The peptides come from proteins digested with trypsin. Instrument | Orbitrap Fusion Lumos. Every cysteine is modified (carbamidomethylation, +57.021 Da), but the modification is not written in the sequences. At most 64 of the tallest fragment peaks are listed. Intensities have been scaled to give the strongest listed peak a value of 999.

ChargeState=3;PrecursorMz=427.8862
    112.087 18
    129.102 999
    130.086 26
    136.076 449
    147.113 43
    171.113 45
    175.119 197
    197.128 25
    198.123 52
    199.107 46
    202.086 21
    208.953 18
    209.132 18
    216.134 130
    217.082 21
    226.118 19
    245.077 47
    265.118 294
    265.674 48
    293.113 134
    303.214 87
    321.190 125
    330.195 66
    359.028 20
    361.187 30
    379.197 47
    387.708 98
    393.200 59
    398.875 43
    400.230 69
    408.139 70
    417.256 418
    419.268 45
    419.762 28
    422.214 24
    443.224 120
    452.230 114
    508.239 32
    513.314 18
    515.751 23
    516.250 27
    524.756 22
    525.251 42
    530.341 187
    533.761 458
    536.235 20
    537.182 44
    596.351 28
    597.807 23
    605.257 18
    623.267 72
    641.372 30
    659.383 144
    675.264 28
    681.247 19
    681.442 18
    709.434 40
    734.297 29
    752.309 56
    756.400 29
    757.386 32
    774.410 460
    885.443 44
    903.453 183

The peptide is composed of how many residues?
Number of residues: 10.

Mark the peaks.
175.119 = y1 +R, 303.214 = y2 +K, 417.256 = y3 +N, 209.132 = y3^2, 530.341 = y4 +I, 265.674 = y4^2, 659.383 = y5 +E, 330.195 = y5^2, 774.410 = y6 +D, 387.708 = y6^2, 903.453 = y7 +E, 452.230 = y7^2, 533.761 = y8^2 +Y, 597.807 = y9^2 +K, 398.875 = y9^3, 216.134 = b2 +SK, 379.197 = b3 +Y, 508.239 = b4 +E, 623.267 = b5 +D, 752.309 = b6 +E, 400.230 = y3-NH3, 513.314 = y4-NH3, 641.372 = y5-H2O, 321.190 = y5-H2O^2, 756.400 = y6-H2O, 757.386 = y6-NH3, 885.443 = y7-H2O, 443.224 = y7-H2O^2, 524.756 = y8-H2O^2, 525.251 = y8-NH3^2, 198.123 = b2-H2O, 199.107 = b2-NH3, 361.187 = b3-H2O, 605.257 = b5-H2O, 734.297 = b6-H2O, 422.214 = precursor-NH3^3, 217.082 = internal ED-CO, 245.077 = internal ED, 265.118 = internal YE-CO, 293.113 = internal YE, 408.139 = internal YED, 536.235 = internal KYED, 537.182 = internal YEDE, 112.087 = imm(R-NH3), 136.076 = imm(Y)

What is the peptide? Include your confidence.
SKYEDEINKR
Probability: 99%